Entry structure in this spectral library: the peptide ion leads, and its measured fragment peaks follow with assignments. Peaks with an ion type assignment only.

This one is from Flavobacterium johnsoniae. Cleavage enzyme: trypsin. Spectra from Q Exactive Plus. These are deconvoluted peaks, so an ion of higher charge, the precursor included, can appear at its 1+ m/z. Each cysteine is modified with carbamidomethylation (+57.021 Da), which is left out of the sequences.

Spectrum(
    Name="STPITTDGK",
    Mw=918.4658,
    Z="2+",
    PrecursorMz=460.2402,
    peakList=[(70.066,29.8,"immonium P"),(74.061,1.2,"immonium T"),(84.081,5.8,"immonium K-NH3"),(86.097,27.5,"immonium L/I"),(129.102,9.3,"y1-H2O"),(130.086,2.2,"y1-NH3"),(147.113,7.3,"y1"),(161.092,24.4,"a2"),(183.149,33.9,"int PI-CO"),(186.124,3.1,"y2-H2O"),(187.144,3.5,"int IT-CO"),(189.087,17.5,"b2"),(204.135,27.0,"y2"),(211.144,13.0,"int PI"),(215.139,3.3,"int IT"),(268.129,1.4,"b3-H2O"),(312.191,4.3,"int TPI"),(319.162,5.8,"y3"),(420.210,6.0,"y4"),(503.249,2.8,"y5-H2O"),(521.257,51.8,"y5"),(528.267,12.9,"int PITTD"),(634.341,17.7,"y6"),(713.383,5.5,"y7-H2O"),(731.394,100.0,"y7")]
)
Confidence in the match: confident